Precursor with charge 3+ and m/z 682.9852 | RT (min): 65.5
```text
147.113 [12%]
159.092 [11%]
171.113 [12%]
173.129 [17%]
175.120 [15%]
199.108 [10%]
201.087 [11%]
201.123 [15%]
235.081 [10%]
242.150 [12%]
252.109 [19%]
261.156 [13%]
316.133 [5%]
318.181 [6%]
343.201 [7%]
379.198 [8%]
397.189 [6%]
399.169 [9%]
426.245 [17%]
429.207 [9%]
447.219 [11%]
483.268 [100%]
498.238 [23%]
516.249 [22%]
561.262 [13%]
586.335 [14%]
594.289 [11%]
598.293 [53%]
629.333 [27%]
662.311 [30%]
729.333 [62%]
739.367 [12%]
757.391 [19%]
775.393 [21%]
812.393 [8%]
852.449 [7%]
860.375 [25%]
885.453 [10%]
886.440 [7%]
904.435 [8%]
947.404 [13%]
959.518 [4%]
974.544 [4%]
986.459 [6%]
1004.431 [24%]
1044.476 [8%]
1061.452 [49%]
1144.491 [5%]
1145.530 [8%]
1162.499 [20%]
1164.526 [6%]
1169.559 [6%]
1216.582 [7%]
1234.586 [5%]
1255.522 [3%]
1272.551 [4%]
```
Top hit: TPMSVLQQTGGSMMDGPGPR
Conf.: very strong, 99%
Modified residues: none; Chemical formula: C83H139N25O29S3; Mass error: +0.2 ppm; Intensity explained: 62%; Cleavages seen: 14 of 19; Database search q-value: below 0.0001; Source protein: Serine/arginine repetitive matrix protein 2 (Srrm2, Q8BTI8); Species: Mus musculus
Interpreted peaks:
171.113: a2
175.120: y1
199.108: b2
242.150: int LQ
316.133: int PMS
399.169: b4-H2O
426.245: y4
483.268: y5
498.238: b5-H2O
516.249: b5
598.293: y6
629.333: b6
729.333: y7
757.391: b7
860.375: y8
885.453: b8
947.404: y9
1004.431: y10
1061.452: y11
1144.491: y12-H2O
1162.499: y12
1169.559: b12-H2O
1272.551: y13-H2O
Apparently also in the isolation window: VTTSLQALATGTELTDQNGK (3+), giving y1 147.113, b2 201.123, y5 561.262, y6 662.311, y7 775.393, y8 904.435, y12 1234.586

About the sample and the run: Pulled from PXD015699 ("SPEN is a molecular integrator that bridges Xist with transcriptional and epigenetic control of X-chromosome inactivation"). Sample organism: Mus musculus. Sample details: material: nuclear extract; extract: GFP-trap immunoprecipitate. Protease used: trypsin. Tandem mass spectra were obtained on Q Exactive HF-X by means of HCD fragmentation.